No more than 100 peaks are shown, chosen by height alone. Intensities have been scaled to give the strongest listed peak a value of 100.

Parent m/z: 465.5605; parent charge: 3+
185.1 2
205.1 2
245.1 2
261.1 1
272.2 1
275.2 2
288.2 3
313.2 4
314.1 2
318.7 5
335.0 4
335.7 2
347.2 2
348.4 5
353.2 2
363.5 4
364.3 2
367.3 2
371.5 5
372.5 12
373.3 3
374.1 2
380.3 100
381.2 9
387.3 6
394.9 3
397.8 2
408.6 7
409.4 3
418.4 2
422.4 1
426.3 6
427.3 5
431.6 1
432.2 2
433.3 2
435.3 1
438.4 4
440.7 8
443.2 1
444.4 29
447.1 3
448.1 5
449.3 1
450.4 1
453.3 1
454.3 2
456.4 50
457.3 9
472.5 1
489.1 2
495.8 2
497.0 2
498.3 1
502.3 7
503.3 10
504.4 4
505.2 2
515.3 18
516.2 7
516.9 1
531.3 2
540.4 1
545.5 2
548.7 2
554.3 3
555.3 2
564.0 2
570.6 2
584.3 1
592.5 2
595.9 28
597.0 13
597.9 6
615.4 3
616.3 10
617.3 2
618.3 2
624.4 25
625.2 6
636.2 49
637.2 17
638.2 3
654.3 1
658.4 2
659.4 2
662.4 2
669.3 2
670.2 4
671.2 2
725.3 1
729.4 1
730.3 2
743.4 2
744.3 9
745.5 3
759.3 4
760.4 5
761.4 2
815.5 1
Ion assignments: 205.1 = b2+, 288.2 = y2+, 318.7 = b5++, 380.3 = y6++, 387.3 = y3+, 440.7 = b7++, 503.3 = b4-H2O+, 504.4 = b4-H2O+ isotope, 515.3 = y4+, 516.2 = y4+ isotope, 554.3 = b9++, 595.9 = y9++, 624.4 = y10++, 636.2 = b5+, 637.2 = b5+ isotope, 662.4 = y5+, 759.3 = y6+
ID: FGC(+57.02)RDPM(+15.99)QVLR
ID confidence: secure, 99%
PTMs: carbamidomethylation on C3 and oxidation on M7
Chemical formula: C58H95N19O17S2
Error: +0.1 ppm
Backbone bonds with an ion: 7 of 10
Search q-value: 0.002
Stretches of unproven order: C3-D5, L10-R11

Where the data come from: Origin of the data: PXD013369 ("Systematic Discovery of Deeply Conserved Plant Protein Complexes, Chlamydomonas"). Species: Chlamydomonas reinhardtii. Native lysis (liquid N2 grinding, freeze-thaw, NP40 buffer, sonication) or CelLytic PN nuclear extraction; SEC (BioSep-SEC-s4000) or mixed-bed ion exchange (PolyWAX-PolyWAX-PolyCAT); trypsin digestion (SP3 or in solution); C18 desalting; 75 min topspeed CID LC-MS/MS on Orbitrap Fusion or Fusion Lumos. Recorded for this sample: run type: fraction series; material: whole cells; fraction: 50. Protease for the digest: trypsin. Fragmentation by CID. Fragment m/z values are accurate only to about 0.5.